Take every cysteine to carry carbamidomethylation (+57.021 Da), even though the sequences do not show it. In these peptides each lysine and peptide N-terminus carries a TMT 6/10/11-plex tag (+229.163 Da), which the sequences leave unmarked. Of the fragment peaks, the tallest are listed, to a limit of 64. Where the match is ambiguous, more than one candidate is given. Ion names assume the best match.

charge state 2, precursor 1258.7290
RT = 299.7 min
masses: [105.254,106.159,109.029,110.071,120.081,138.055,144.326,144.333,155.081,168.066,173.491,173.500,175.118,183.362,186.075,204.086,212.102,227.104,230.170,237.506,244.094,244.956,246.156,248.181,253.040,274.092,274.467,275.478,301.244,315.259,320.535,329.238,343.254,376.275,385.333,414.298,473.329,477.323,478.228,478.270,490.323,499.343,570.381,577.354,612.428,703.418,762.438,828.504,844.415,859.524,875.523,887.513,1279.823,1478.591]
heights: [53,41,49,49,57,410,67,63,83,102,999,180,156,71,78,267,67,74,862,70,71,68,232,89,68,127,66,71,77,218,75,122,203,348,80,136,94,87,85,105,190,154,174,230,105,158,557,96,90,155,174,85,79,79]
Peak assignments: 120.081 (immonium F), 230.170 (cleaved tag), 315.259 (a1+), 343.254 (b1+), 376.275 (y1+), 477.323 (y2+), 490.323 (b2+), 577.354 (b3+), 762.438 (y5+), 859.524 (a6+), 875.523 (y6+), 887.513 (b6+)
Rank 1: IFSPNVVNLTLVDLPGMTK
Confidence: very likely, 90%
Competing matches: none found
PTMs: only the fixed ones
Molecular formula: C110[13C]8H196N24[15N]2O31S
Monoisotopic mass: 2515.4490 Da
Error: -2.2 ppm
Backbone bonds with an ion: 8 of 18
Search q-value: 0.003
Stretches of unproven order: P4-V6, V7-D13, P15-M17

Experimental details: organism=Sus scrofa domesticus. Experimental condition: strain: Large White; material: myocardial tissue. Proteins were proteolysed with trypsin. Fragment spectra were generated by HCD and measured on Orbitrap Fusion.